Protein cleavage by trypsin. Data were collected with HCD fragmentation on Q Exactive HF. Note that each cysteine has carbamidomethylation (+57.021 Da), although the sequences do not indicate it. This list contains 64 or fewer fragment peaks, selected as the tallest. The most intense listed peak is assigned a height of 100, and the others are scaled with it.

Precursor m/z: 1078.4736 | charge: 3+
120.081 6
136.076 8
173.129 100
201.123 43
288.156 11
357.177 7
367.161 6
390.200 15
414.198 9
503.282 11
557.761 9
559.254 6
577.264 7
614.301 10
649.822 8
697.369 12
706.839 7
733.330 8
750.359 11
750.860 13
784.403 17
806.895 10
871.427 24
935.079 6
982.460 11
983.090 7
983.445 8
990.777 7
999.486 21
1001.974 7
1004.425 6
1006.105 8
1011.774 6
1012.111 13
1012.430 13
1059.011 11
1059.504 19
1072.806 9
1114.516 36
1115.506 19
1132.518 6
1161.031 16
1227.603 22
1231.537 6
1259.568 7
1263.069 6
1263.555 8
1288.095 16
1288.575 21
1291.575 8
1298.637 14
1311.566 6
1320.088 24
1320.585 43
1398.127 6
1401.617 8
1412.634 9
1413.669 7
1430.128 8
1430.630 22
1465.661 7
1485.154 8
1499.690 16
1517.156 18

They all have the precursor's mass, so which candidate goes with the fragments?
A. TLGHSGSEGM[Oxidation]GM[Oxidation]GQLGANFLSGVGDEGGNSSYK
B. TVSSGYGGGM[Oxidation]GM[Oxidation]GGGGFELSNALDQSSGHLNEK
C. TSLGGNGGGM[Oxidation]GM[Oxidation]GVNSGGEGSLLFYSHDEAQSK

Answer: B

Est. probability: 99%
Matched peaks: 120.081 imm. F; 136.076 imm. Y; 173.129 a2; 201.123 b2; 288.156 b3; 357.177 b4-H2O; 390.200 y3; 414.198 b5-H2O; 503.282 y4; 557.761 y10++; 577.264 b6-H2O; 614.301 y11++; 649.822 y12++; 697.369 y6; 706.839 y13++; 750.359 y14++; 750.860 y14++ isotope; 784.403 y7; 806.895 y15++; 871.427 y8; 982.460 y9-NH3; 999.486 y9; 1001.974 y19++; 1011.774 y31+++; 1012.111 y31+++ isotope; 1059.011 y21++; 1072.806 precursor-NH3+++; 1114.516 y10; 1132.518 y22++; 1161.031 y23++; 1227.603 y11; 1259.568 y26-CH4SO++; 1263.069 y25++; 1291.575 y26++; 1298.637 y12; 1311.566 y27-NH3++; 1320.088 y27++; 1320.585 y27++ isotope; 1398.127 y29-CH4SO++; 1401.617 y28++; 1430.128 y29++; 1430.630 y29++ isotope; 1485.154 y31-CH4SO++; 1499.690 y14; 1517.156 y31++